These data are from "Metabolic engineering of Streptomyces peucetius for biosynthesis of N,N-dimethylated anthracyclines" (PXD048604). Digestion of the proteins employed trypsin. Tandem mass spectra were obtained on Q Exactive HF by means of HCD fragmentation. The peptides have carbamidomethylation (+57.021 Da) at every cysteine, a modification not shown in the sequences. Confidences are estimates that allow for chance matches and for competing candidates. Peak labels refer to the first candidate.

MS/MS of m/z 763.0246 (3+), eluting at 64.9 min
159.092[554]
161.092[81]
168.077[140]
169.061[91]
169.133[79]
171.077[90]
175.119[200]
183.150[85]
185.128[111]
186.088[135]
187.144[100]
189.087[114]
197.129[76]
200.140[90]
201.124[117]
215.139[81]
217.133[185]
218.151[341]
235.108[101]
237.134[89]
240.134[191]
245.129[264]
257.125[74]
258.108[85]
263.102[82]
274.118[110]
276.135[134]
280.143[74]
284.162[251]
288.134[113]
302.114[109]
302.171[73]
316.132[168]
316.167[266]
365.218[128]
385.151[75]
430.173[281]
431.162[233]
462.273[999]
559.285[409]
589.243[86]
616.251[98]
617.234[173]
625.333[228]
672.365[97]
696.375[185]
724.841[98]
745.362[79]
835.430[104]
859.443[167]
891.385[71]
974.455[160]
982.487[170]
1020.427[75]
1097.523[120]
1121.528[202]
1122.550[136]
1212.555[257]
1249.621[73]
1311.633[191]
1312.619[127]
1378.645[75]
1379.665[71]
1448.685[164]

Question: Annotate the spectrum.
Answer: 218.151 [y2+ +AK], 365.218 [y3+ +F], 462.273 [y4+ +P], 625.333 [y5+ +Y], 696.375 [y6+ +A], 859.443 [y7+ +Y], 974.455 [y8+ +D], 1121.528 [y9+ +F], 1249.621 [y10+ +K], 1378.645 [y11+ +E], 186.088 [b2+ +QG], 200.140 [y2-H2O+], 201.124 [y2-NH3+], 745.362 [y12-NH3++], 168.077 [b2-H2O+], 169.061 [b2-NH3+], 316.132 [b3-NH3+], 430.173 [b4-H2O+], 431.162 [b4-NH3+], 616.251 [b5-H2O+], 617.234 [b5-NH3+], 891.385 [b7-H2O+], 1020.427 [b8-H2O+], 217.133 [PF-CO internal], 235.108 [YA internal], 245.129 [PF internal], 258.108 [QE internal], 263.102 [FD internal], 274.118 [DW-CO internal], 276.135 [FQ internal], 302.114 [DW internal], 316.167 [PFA internal], 159.092 [immonium W]

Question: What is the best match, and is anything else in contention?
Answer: QGFDWFQEKFDYAYPFAK (prob. 99%)

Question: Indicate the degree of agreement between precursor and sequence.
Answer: The theoretical m/z is 763.0213, which gives an error of +4.3 ppm.

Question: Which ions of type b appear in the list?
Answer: b2.

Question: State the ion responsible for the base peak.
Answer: The ion at m/z 462.273 is y4+, corresponding to the last 4 residues (PFAK), charge 1+.